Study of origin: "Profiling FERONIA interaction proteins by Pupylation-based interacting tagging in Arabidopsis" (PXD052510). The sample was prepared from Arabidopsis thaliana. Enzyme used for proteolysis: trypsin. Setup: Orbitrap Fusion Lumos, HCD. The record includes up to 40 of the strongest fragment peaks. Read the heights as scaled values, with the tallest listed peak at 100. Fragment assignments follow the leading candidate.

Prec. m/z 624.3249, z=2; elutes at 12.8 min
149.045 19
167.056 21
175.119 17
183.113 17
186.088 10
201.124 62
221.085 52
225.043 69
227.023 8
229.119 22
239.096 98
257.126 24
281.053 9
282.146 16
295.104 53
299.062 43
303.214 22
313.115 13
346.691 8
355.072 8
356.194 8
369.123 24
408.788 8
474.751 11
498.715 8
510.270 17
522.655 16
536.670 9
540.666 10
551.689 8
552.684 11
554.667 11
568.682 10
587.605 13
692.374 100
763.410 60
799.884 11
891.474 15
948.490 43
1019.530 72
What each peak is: y1 at 175.119 | y2 at 303.214 | y5 at 692.374 | y5++ at 346.691 | y6 at 763.410 | y7 at 891.474 | y8 at 948.490 | y8++ at 474.751 | y9 at 1019.530 | y9++ at 510.270 | b2 at 229.119 | b3-H2O at 282.146 | a2 at 201.124 | internal GQ at 186.088 | internal AGQ at 257.126 | internal VAGQ at 356.194
ID: EVAGQAPYEKR
Estimated confidence: 99%
Formula: C54H86N16O18
Calculated mass: 1246.6306 Da
Cleavages seen: 7 of 10
Order taken from the database: E1-V2, P7-E9